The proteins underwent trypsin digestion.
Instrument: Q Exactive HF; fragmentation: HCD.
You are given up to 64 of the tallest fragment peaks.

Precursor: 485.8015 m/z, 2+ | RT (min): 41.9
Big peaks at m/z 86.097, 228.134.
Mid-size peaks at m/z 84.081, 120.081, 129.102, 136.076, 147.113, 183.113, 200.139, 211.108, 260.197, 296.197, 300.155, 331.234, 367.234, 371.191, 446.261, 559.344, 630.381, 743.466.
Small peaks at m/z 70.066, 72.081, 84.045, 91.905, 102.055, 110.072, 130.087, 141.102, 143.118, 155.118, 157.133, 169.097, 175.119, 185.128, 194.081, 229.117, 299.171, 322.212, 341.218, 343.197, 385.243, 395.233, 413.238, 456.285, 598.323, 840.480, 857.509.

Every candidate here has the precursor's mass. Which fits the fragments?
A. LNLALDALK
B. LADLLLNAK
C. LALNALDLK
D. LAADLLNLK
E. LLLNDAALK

A, namely LNLALDALK.

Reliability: 99%
Interpreted peaks: 84.081 Imm-K-NH3, 86.097 Imm-L/I, 129.102 y1-H2O+, 130.087 y1-NH3+, 147.113 y1+, 157.133 internal-LA-CO, 185.128 internal-LA, 200.139 a2+, 211.108 b2-NH3+, 228.134 b2+, 229.117 internal-LD, 260.197 y2+, 299.171 internal-NLA, 300.155 internal-ALD, 331.234 y3+, 341.218 b3+, 371.191 internal-ALDA, 395.233 b4-NH3+, 413.238 internal-LALD, 446.261 y4+, 559.344 y5+, 630.381 y6+, 743.466 y7+, 840.480 y8-NH3+, 857.509 y8+